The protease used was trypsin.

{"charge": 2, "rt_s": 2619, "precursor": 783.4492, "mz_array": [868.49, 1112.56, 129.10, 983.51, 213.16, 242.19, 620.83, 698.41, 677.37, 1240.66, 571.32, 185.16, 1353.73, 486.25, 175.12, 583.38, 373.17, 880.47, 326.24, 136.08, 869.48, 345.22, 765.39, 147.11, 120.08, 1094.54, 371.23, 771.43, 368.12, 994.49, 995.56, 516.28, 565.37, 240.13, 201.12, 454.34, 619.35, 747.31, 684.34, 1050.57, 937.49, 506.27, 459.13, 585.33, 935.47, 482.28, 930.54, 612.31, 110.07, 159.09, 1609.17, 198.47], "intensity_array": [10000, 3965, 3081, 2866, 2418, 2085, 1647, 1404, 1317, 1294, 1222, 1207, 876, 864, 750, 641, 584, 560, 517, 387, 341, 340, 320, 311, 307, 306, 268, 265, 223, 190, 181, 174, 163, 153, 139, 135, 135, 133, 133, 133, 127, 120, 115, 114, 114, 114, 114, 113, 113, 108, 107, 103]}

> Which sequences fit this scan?
IVLKEDPSLPEAVR
Chance of being right: 99%

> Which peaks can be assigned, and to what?
mz,ion
868.49,y8
1112.56,y10
983.51,y9
213.16,b2
242.19,int(LK)
620.83,y11²⁺
698.41,b6
677.37,y12²⁺
1240.66,y11
571.32,y5
185.16,a2
1353.73,y12
486.25,int(LKED)
175.12,y1
583.38,b5
373.17,int(KED)
326.24,b3
345.22,y3
1094.54,y10-H2O
371.23,int(LKE)
771.43,y7
565.37,b5-H2O
201.12,int(SL)
454.34,b4
612.31,y11-NH3²⁺

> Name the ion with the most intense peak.
You are looking at y8 at m/z 868.49, which corresponds to the last 8 residues (PSLPEAVR), charge 1+.